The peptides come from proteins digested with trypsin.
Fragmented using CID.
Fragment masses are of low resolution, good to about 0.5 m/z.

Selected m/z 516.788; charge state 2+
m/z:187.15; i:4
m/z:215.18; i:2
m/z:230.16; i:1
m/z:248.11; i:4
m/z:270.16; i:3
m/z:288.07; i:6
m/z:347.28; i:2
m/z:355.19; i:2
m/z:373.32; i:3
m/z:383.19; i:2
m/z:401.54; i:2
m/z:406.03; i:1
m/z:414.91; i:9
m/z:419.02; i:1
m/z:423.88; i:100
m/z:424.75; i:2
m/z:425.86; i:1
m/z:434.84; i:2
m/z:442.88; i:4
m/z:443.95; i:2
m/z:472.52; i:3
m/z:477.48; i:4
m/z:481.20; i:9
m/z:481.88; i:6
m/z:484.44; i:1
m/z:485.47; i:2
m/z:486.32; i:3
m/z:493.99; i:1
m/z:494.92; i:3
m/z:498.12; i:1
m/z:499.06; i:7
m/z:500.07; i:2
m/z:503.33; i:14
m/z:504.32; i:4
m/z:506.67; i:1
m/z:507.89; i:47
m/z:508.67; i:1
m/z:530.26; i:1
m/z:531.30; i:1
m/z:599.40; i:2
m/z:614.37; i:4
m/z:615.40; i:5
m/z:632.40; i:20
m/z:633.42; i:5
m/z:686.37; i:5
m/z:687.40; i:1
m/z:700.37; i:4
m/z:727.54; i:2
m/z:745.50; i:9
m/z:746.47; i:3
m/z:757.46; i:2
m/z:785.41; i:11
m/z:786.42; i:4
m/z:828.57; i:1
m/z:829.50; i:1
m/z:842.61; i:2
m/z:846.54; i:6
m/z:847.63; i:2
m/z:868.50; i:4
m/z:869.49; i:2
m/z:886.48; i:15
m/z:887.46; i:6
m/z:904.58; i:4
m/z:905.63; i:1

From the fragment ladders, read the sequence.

The precursor ion at m/z 516.788 carries charge 2+, so its neutral mass is 1031.561 Da.

From the C-terminus, the y series, with water plus one proton (19.018) as its origin:
y2 248.11: +229.09 = a gap that fits D + N, or K/Q + T (order open)
y3 347.28: +99.17 = V
y4 503.33: +156.05 = R
y5 632.40: +129.07 = E
y6 745.50: +113.10 = L/I
y7 846.54: +101.04 = T
MH+ minus the last y ion: 186.03 = a gap that fits W, or A + D, or E + G, or S + V (order open)

For the b series, read from the N-terminus and start from a proton (1.007):
b ion 187.15: +186.14 = a gap that fits W, or A + D, or E + G, or S + V (order open)
b ion 288.07: +100.92 = T
b ion 686.37: +398.30 = a stretch of undetermined residues
b ion 785.41: +99.04 = V
b ion 886.48: +101.07 = T
The whole peptide (MH+ - H2O) lies 128.08 above the last b ion, matching K/Q

Together the steps give <gap 186.14>TLERVT(K/Q), with each open stretch written as its mass. Mass does not tell L from I, so L stands for either.

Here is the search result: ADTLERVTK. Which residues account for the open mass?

186.14 Da is AD, whose residues add up to 186.064.
Calculated mass 1031.561 Da; observed 1031.561 Da.

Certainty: 99%
Peak annotations: 187.15 b2 | 248.11 y2 | 270.16 b3-H2O | 288.07 b3 | 347.28 y3 | 383.19 b4-H2O | 414.91 y7-H2O 2+ | 423.88 y7 2+ | 481.20 y8 2+ | 486.32 y4-NH3 | 503.33 y4 | 504.32 y4 M+1 | 507.89 p-H2O 2+ | 614.37 y5-H2O | 615.40 y5-NH3 | 632.40 y5 | 633.42 y5 M+1 | 686.37 b6 | 687.40 b6 M+1 | 745.50 y6 | 746.47 y6 M+1 | 757.46 a7 | 785.41 b7 | 786.42 b7 M+1 | 846.54 y7 | 847.63 y7 M+1 | 868.50 b8-H2O | 886.48 b8 | 887.46 b8 M+1